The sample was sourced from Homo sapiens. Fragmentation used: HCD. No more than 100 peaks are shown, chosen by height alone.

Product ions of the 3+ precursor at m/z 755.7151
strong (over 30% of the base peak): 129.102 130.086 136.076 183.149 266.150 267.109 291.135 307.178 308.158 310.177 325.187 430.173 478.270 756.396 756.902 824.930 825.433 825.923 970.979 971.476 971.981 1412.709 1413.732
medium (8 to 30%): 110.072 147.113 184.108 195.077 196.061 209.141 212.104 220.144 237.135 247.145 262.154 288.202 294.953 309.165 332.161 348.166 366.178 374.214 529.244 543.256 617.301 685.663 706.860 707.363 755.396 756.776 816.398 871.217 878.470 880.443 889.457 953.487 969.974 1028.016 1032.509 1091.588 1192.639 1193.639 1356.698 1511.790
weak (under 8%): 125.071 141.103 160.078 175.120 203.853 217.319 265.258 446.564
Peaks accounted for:
- 110.07: H immonium
- 129.10: y1-H2O
- 130.09: y1-NH3
- 136.08: Y immonium
- 147.11: y1
- 184.11: a2
- 195.08: b2-NH3
- 209.14: int HV-CO
- 212.10: b2
- 237.14: int HV
- 267.11: int EH
- 307.18: b3-H2O
- 308.16: b3-NH3
- 309.17: b3-NH3 iso1
- 310.18: y2
- 325.19: b3
- 332.16: int PAY
- 348.17: int EHV-H2O
- 366.18: int EHV
- 430.17: int YEH
- 478.27: y4
- 529.24: int YEHV
- 543.26: int IYEH
- 617.30: b5
- 706.86: y12^2
- 707.36: y12^2 iso1
- 816.40: y14-NH3^2
- 824.93: y14^2
- 825.43: y14^2 iso1
- 880.44: y15-H2O^2
- 889.46: y15^2
- 969.97: b17-NH3^2
- 970.98: y16^2
- 971.48: y16^2 iso1
- 971.98: y16^2 iso2
- 1091.59: y9
- 1192.64: y10
- 1193.64: y10 iso1
- 1412.71: y12
- 1511.79: y13
Peptide candidates: {"NPIYEHVGYTTLNREPAYK": "99%"}
Modified residues: none
Elemental formula: C103H153N27O31
Monoisotopic mass: 2264.1226 Da
Matched intensity: 69%
Cleavages seen: 11 of 18
Source protein: N-chimaerin (CHN1, P15882)
Location: 140-158
Protein's organism: Homo sapiens